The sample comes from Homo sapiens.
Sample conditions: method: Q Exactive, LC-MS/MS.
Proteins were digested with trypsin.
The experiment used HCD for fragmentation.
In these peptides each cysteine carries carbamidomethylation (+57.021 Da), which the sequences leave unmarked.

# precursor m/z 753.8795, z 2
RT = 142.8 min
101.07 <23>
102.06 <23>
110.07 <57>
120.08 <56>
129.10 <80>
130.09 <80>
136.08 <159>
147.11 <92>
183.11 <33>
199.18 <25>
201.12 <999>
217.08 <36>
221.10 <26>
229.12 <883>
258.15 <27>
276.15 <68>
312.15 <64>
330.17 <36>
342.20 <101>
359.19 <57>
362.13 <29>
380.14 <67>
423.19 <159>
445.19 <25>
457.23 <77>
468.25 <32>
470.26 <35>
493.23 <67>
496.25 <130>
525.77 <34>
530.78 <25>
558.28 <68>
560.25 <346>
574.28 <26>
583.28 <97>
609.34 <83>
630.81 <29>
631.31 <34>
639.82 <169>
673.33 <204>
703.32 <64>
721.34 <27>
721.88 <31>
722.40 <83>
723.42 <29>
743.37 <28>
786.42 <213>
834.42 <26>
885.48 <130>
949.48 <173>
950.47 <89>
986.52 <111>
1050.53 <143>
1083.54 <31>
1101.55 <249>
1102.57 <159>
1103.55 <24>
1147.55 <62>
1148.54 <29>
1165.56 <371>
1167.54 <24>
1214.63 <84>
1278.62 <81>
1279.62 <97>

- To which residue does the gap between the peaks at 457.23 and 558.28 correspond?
  The gap comes to 101.05. The residue that fits is threonine (T), residue mass 101.05.

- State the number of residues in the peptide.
  Number of residues: 12.

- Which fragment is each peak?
  a2 at 201.12, b2 at 229.12, y9 at 1165.56, y4 at 560.25, y9-CH4SO at 1101.55, y6 at 786.42, y5 at 673.33, y7 at 949.48, y10++ at 639.82, y3 at 423.19, Imm-Y at 136.08, y8 at 1050.53, y7-CH4SO at 885.48, y4-CH4SO at 496.25, y8-CH4SO at 986.52, b3 at 342.20, y9++ at 583.28, y1 at 147.11, y10-CH4SO at 1214.63, y5-CH4SO at 609.34, y1-NH3 at 130.09, y1-H2O at 129.10, b4 at 457.23, b5 at 558.28, y2 at 276.15, internal DTY at 380.14, internal IDTY at 493.23, internal IDT-H2O at 312.15, b6-H2O at 703.32, y9-H2O at 1147.55, Imm-H at 110.07, y3-CH4SO at 359.19, internal DT at 217.08, internal IDT at 330.17, y8++ at 525.77, y10-NH3++ at 631.31, precursor-CH4SO++ at 721.88, internal DTY-H2O at 362.13, y9-NH3 at 1148.54, y10-H2O++ at 630.81, b6 at 721.34, y2-H2O at 258.15, b7 at 834.42, Imm-E at 102.06

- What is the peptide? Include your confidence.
  1) DLIDTYLLHM(ox)EK [near certain, 99%]